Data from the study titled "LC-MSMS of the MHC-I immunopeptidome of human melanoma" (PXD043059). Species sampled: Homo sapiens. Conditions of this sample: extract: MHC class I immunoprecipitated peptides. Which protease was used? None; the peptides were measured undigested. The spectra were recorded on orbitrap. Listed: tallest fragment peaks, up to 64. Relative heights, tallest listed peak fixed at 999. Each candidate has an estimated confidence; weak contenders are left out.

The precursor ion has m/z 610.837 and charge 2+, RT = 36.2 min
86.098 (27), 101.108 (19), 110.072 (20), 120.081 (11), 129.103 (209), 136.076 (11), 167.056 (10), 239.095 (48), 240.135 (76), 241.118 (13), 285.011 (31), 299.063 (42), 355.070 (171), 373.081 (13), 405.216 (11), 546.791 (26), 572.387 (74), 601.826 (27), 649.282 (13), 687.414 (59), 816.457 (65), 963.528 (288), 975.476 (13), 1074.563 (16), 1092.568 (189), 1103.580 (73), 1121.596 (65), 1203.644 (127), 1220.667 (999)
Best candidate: KEFEDAVRKV
Posterior probability: 99%
Mods: none
Calculated mass: 1219.6561 Da
Bonds covered: 7 of 9
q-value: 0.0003
From protein: ER degradation-enhancing alpha-mannosidase-like protein 3 (EDEM3, Q9BZQ6)
Position in protein: 121-130
Precursor neutral mass: 1219.659 Da
Residues whose order the peaks leave open: A6-R8
Fragment annotation: 101.11 a1 | 120.08 Imm-F | 240.14 b2-H2O | 241.12 b2-NH3 | 405.22 b3 | 546.79 y9²⁺ | 572.39 y5 | 601.83 precursor-H2O²⁺ | 649.28 b5 | 687.41 y6 | 816.46 y7 | 963.53 y8 | 975.48 b8 | 1074.56 y9-H2O | 1092.57 y9 | 1103.58 b9 | 1220.67 precursor